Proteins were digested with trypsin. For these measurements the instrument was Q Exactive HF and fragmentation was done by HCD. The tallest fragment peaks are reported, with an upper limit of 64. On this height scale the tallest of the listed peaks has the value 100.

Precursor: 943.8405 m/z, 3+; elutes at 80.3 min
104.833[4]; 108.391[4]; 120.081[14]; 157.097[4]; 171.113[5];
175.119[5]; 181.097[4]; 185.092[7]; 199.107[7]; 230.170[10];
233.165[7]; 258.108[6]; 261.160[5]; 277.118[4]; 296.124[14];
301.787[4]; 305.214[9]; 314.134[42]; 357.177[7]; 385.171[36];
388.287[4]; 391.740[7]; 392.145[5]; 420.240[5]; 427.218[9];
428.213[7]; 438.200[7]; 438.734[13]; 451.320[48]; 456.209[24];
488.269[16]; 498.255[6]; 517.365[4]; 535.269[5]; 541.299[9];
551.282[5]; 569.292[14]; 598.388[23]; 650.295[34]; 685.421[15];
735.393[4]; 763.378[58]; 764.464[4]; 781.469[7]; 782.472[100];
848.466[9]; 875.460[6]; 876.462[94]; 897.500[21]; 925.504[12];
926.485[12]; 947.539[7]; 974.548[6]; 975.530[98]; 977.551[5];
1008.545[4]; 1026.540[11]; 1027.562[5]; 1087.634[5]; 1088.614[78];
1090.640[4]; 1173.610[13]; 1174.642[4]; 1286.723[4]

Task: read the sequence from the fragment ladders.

The neutral mass of the precursor (m/z 943.8405, 3+) is 2828.500 Da.

y ions, from the C-terminus, starting at water plus a proton (19.018):
y1 451.320: +432.302 = K(+304.21)
y2 598.388: +147.068 = F
y3 685.421: +87.033 = S
y4 782.472: +97.051 = P
y5 897.500: +115.028 = D
y6 1026.540: +129.040 = E
y7 1173.610: +147.070 = F
Remaining mass between the last y ion and MH+: 1655.90 = a gap (residues unknown)

b series, read from the N-terminus, starting from a proton (1.007):
b1 420.240: +419.233 = D with the terminal +304.21
b2 535.269: +115.029 = D
b3 650.295: +115.026 = D
b4 763.378: +113.083 = L/I
b5 876.462: +113.084 = L/I
b6 975.530: +99.068 = V
b7 1088.614: +113.084 = L/I
b9 1286.723: +198.109 = a gap (could be P + T, in either order)

From b 1286.723, y 1173.610 and the neutral mass: 370.18 = a gap (residues unknown)

These singly charged ions give only part of the sequence: (+304.21)-DDDLLVL{198.109}{370.18}FEDPSFK(+304.21). Any L could be I.

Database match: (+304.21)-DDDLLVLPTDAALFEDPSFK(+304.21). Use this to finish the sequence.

198.109 = PT (calculated 198.100)
370.18 = DAAL (calculated 370.185)
Total: 2828.498 Da calculated, 2828.500 Da from the precursor.

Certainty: 99%
Peaks accounted for:
120.081,immonium F
157.097,PS-CO internal
171.113,PT-CO internal
181.097,PT-H2O internal
185.092,PS internal
199.107,PT internal
233.165,LF-CO internal
258.108,DAA internal
261.160,LF internal
277.118,FE internal
296.124,PTD-H2O internal
305.214,tag ion
314.134,PTD internal
385.171,PTDA internal
391.740,y4²⁺
392.145,FED internal
420.240,b1
427.218,LPTD internal
451.320,y1
456.209,PTDAA internal
535.269,b2
569.292,PTDAAL internal
598.388,y2
650.295,b3
685.421,y3
763.378,b4
764.464,y4-H2O
782.472,y4
848.466,a5
876.462,b5
897.500,y5
947.539,a6
975.530,b6
1026.540,y6
1088.614,b7
1173.610,y7
1286.723,b9